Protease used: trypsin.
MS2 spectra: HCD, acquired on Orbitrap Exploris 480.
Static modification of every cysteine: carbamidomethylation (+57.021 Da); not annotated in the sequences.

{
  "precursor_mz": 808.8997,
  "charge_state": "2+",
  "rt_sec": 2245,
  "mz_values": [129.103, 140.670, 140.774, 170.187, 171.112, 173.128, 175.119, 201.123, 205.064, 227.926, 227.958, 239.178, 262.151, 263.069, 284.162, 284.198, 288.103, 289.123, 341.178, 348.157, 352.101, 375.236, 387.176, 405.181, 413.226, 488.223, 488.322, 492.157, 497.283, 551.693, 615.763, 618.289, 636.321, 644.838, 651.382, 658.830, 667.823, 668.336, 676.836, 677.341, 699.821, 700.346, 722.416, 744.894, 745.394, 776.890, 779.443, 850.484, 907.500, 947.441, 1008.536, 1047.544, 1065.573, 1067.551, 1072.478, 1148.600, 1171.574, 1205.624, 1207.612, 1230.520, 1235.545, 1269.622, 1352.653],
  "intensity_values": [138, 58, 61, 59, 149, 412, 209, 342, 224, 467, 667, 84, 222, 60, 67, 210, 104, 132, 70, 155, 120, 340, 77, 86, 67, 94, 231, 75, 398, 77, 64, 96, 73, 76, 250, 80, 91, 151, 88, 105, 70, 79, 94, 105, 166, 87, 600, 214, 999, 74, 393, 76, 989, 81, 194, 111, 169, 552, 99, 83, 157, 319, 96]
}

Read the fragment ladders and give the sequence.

A neutral mass of 1615.785 Da follows from the precursor at m/z 808.8997 with charge 2+.

y fragments, read from the C-terminus, starting with one water and one proton (19.018):
y1 175.119: +156.101 = R
y2 262.151: +87.032 = S
y3 375.236: +113.085 = L/I
y4 488.322: +113.086 = L/I
y5 651.382: +163.060 = Y
y6 722.416: +71.034 = A
y7 779.443: +57.027 = G
y8 850.484: +71.041 = A
y9 907.500: +57.016 = G
y10 1008.536: +101.036 = T
y11 1065.573: +57.037 = G
y13 1269.622: +204.049 = a gap that fits G + M(+15.99) (order open)
Delta (MH+ - last y): 347.17 = a stretch that the mass alone does not identify

b series, reading in from the N-terminus, initial value a proton (1.007):
b2 201.123: +200.116 = a gap that fits L/I + S, or T + V (order open)
b3 348.157: +147.034 = M(+15.99)
b4 405.181: +57.024 = G

Between the cleavages of b 405.181 and y 1065.573, by the precursor mass: 147.05 = M(+15.99)

So far the sequence reads <gap 200.116>M(ox)GM(ox)GTGAGAYLLSR, with masses in place of the unread parts. I and L are not distinguished.

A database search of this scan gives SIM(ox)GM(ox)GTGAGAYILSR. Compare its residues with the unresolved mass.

Gap 200.116 -> SI (200.116)
Peptide mass: 1615.770 Da (calculated).

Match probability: 90%
Marked peaks:
  175.119 y1 +R
  262.151 y2 +S
  375.236 y3 +L
  488.322 y4 +I
  651.382 y5 +Y
  722.416 y6 +A
  779.443 y7 +G
  850.484 y8 +A
  907.500 y9 +G
  1008.536 y10 +T
  1065.573 y11 +G
  1269.622 y13 +GM(ox)
  201.123 b2 +SI
  348.157 b3 +M(ox)
  405.181 b4 +G
  1047.544 y11-H2O
  1148.600 y12-CH4SO
  1205.624 y13-CH4SO
  699.821 y14-H2O²⁺
  284.162 b3-CH4SO
  387.176 b4-H2O
  173.128 a2
  776.890 precursor-CH4SO²⁺
  205.064 M(ox)G internal
  352.101 M(ox)GM(ox) internal
Looks chimeric with: VALVYGQM(ox)NEPPGAR (2+), giving b2 171.112, b3 284.198, y5 497.283, y10 1072.478, y11 1235.545